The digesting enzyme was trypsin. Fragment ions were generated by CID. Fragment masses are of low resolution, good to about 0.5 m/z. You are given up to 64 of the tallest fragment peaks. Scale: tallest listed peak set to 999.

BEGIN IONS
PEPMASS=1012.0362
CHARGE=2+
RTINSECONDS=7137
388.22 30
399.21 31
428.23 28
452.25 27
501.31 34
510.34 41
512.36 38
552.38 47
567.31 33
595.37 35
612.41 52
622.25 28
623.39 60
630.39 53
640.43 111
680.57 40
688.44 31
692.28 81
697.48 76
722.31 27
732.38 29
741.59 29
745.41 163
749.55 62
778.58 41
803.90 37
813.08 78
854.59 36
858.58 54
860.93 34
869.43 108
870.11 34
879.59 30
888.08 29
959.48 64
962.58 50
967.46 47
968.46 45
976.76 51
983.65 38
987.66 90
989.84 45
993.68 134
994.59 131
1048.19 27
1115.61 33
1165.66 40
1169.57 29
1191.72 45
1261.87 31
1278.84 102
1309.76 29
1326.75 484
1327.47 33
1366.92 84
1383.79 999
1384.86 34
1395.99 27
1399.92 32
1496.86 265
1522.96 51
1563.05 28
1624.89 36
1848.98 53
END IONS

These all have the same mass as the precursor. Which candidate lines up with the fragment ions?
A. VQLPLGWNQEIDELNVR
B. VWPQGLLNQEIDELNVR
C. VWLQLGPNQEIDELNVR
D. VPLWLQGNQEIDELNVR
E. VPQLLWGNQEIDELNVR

Best fit: C
Ion types: b and y; matched: 12 for A, 13 for B, 22 for C, 12 for D and 12 for E.

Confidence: 99%
Matched peaks: y3 at 388.22, b3 at 399.21, y4 at 501.31, b4-NH3 at 510.34, b5-NH3 at 623.39, y5 at 630.39, b5 at 640.43, b6-NH3 at 680.57, y12++ at 692.28, b6 at 697.48, y6 at 745.41, y14++ at 813.08, y7 at 858.58, y15++ at 869.43, y16++ at 962.58, y8 at 987.66, y9 at 1115.61, b10 at 1165.66, b11-NH3 at 1261.87, b11 at 1278.84, y11-NH3 at 1309.76, y11 at 1326.75, y12 at 1383.79, y12 isotope at 1384.86, y13 at 1496.86, b13 at 1522.96, y14 at 1624.89, b16 at 1848.98